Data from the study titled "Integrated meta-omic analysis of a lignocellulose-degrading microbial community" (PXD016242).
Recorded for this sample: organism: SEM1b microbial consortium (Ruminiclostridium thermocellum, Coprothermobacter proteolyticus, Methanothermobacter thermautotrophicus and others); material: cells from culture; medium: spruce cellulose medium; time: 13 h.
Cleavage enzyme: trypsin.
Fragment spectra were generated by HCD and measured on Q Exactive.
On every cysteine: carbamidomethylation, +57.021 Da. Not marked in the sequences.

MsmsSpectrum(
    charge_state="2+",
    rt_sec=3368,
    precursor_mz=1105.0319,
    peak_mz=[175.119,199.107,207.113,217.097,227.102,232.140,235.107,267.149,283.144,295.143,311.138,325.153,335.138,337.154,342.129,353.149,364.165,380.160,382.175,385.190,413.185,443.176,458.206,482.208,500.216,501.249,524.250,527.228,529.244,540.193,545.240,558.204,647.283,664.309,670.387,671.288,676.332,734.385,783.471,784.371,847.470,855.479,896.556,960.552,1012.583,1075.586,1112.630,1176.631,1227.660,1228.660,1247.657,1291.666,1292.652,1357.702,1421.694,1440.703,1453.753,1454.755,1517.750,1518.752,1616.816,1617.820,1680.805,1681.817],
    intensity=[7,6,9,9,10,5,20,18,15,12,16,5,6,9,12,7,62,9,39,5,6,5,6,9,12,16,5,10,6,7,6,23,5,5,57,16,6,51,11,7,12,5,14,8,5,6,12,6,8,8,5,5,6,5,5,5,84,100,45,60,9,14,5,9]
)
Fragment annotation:
175.12	y1
524.25	y4
734.39	y6
847.47	y7
960.55	y8
1075.59	y9
1176.63	y10
1291.67	y11
1517.75	y13
1680.81	y14
235.11	b2
382.18	b3
529.24	b4
670.39	y6-CH4SO
783.47	y7-CH4SO
896.56	y8-CH4SO
1112.63	y10-CH4SO
1227.66	y11-CH4SO
1453.75	y13-CH4SO
1616.82	y14-CH4SO
217.10	b2-H2O
364.17	b3-H2O
207.11	a2
501.25	a4
342.13	int PED
443.18	int PEDT
458.21	int FFY
545.24	int SFFY
558.20	int PEDTD
671.29	int PEDTDI
1228.66	y11-CH4SO iso1
1454.76	y13-CH4SO iso1
1518.75	y13 iso1
1617.82	y14-CH4SO iso1
1681.82	y14 iso1
Peptide: FSFFYPEDTDIIPLTTM[+15.9949]R
ID confidence: 99%
Mods: oxidation on M17; Chemical formula: C103H149N21O31S; Theoretical neutral mass: 2208.0449 Da; Mass error: +2.0 ppm; Bonds covered: 12 of 17; Protein match: CRISPR-associated RAMP protein Csx10 (Cthe_2053, A3DH31); Position in protein: 103-120; Precursor neutral mass: 2208.049 Da; Residues the ladder does not order: F1-S2, P6-E7, P13-L14, T15-M17